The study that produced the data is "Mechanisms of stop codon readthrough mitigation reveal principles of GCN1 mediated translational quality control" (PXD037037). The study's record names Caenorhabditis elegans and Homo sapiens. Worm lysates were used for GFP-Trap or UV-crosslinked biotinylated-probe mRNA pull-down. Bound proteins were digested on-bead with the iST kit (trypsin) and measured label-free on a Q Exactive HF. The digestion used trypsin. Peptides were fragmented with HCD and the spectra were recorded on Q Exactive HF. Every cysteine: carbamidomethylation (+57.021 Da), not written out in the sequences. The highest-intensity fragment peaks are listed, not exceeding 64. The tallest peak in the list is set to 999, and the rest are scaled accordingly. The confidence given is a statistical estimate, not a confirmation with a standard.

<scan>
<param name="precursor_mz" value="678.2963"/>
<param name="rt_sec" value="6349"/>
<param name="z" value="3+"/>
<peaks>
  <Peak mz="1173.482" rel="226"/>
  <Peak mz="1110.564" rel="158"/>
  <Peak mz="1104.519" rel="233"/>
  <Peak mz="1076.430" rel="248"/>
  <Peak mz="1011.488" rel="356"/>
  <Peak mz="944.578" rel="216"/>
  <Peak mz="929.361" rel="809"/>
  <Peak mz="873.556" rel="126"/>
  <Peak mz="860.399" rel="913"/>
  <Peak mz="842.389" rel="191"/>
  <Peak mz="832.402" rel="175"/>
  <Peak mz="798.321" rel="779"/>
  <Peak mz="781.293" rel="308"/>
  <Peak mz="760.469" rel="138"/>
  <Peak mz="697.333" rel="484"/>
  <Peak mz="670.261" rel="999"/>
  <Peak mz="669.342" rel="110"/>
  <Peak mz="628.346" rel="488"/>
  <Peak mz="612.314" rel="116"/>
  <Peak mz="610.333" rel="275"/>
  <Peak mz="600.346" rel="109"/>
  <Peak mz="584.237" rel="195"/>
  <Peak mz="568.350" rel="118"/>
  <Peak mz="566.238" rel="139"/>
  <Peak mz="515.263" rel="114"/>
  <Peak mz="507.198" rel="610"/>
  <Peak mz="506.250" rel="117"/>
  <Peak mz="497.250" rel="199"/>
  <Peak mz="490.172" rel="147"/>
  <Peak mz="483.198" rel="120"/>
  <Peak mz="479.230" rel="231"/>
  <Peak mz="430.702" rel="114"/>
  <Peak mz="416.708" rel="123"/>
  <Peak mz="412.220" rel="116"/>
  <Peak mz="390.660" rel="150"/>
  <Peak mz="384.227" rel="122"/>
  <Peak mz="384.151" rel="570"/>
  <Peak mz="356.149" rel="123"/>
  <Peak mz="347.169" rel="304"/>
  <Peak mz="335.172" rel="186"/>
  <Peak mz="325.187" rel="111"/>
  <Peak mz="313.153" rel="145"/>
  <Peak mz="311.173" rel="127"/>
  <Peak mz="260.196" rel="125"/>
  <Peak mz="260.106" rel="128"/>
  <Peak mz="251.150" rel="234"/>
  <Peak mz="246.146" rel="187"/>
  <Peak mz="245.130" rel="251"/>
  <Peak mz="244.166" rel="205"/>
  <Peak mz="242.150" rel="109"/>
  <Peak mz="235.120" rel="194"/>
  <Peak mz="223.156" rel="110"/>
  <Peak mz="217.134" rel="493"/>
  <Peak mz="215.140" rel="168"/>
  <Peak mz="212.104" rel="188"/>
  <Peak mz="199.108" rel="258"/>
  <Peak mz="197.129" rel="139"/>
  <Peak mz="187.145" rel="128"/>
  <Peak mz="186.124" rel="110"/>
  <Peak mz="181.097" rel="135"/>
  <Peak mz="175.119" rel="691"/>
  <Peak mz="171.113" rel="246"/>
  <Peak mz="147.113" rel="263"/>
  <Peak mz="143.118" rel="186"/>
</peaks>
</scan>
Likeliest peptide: M[+15.9949]TPHTIYPFMQYCGDR
Est. probability: 99%
Modified residues: oxidation on M1
Formula: C89H129N23O26S3
Precursor mass error: +1.4 ppm
Cleavages seen: 10 of 15
Source protein: Peptidase M3A/M3B catalytic domain-containing protein (eelo-2, O62512)
Protein positions: 290-305
Observed mass: 2031.867 Da
Order not shown by the fragments: M1-H4, T5-I6, G14-D15
Fragment assignments: y1 (175.119), y3 (347.169), y4 (507.198), y5 (670.261), y6 (798.321), y7 (929.361), y8 (1076.430), y9 (1173.482), b4 (483.198), b6 (697.333), b7 (860.399), b7^2+ (430.702), b8^2+ (479.230), b9 (1104.519), y4-NH3 (490.172), y6-NH3 (781.293), y6-H2O^2+ (390.660), b5-H2O (566.238), b7-H2O (842.389), a6 (669.342), a7 (832.402), internal TP-CO (171.113), internal TP-H2O (181.097), internal TI-CO (187.145), internal TI-H2O (197.129), internal TP (199.108), internal TI (215.140), internal PF-CO (217.134), internal PH (235.120), internal PF (245.130), internal MQ (260.106), internal HTIY (515.263), internal PHTIY (612.314)